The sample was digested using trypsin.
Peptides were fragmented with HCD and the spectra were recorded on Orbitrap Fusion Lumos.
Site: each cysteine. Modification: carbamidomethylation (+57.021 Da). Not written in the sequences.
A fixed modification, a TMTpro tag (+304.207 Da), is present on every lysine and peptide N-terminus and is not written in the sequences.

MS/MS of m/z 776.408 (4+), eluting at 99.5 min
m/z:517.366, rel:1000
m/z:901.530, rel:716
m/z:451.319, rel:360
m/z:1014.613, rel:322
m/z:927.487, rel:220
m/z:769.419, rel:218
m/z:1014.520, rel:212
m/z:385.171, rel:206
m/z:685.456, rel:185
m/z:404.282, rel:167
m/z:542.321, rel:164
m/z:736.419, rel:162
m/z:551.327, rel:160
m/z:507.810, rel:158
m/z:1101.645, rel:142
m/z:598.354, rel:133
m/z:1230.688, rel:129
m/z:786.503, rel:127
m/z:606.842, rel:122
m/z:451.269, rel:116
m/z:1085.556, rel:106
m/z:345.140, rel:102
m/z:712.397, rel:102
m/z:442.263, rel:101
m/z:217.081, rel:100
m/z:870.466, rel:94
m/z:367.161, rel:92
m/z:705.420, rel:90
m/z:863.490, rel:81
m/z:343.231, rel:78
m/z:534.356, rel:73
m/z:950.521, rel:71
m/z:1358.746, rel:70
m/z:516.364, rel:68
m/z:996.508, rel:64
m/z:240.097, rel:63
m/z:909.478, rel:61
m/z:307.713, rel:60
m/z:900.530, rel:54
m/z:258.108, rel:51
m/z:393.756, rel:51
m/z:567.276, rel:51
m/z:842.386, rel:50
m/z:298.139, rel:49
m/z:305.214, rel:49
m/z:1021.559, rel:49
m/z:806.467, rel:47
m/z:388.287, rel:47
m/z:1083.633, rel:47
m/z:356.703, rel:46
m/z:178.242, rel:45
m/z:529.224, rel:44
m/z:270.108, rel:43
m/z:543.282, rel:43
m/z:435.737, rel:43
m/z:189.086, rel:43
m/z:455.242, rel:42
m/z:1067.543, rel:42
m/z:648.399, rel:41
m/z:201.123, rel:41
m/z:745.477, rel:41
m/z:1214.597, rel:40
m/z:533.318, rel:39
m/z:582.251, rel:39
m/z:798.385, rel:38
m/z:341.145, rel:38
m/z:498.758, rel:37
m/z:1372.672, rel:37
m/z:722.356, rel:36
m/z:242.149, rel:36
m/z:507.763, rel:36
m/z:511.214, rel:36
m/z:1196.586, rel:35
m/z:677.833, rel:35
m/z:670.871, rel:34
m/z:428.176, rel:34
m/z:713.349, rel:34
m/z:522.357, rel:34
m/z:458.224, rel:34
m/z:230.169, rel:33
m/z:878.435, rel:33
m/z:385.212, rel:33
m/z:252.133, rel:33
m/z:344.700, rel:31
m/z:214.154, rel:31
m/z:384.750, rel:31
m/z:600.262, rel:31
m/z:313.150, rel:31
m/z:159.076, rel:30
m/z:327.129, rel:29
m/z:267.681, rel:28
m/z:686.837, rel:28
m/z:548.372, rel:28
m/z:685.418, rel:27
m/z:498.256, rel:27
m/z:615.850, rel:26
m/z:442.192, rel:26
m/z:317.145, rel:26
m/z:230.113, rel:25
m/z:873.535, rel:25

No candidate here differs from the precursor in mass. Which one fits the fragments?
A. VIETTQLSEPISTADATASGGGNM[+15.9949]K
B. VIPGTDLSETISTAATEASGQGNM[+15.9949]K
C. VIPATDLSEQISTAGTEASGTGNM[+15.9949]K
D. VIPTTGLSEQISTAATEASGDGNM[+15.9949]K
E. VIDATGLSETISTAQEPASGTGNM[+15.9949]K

C

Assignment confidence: 99%
Peak assignments:
int(GT) 159.076
int(ST) 189.086
int(LS) 201.123
int(QI-CO) 214.154
int(TD) 217.081
int(TAG) 230.113
int(EQ-H2O) 240.097
int(QI) 242.149
int(EQ) 258.108
whole tag 305.214
int(STAG) 317.145
int(SEQ-H2O) 327.129
int(SEQ) 345.140
y3(2+) 356.703
int(PATD) 385.171
y4(2+) 385.212
b1 404.282
y5(2+) 435.737
y1 451.319
y6-H2O(2+) 455.242
int(LSEQ) 458.224
int(PATDL) 498.256
y7-H2O(2+) 498.758
y7(2+) 507.763
b2 517.366
y2-CH4SO 534.356
y8(2+) 543.282
y2 598.354
y3-CH4SO 648.399
y11-H2O(2+) 677.833
b4 685.456
y11(2+) 686.837
y4-CH4SO 705.420
y3 712.397
y12-H2O(2+) 713.349
y12(2+) 722.356
y4 769.419
b5 786.503
y5-CH4SO 806.467
y6-CH4SO 863.490
y5 870.466
a6 873.535
b6 901.530
y6-H2O 909.478
y6 927.487
y7-CH4SO 950.521
y7-H2O 996.508
y7 1014.520
b7 1014.613
y8-CH4SO 1021.559
y8-H2O 1067.543
b8-H2O 1083.633
y8 1085.556
b8 1101.645
y9-H2O 1196.586
y9 1214.597
b9 1230.688
b10 1358.746
y11 1372.672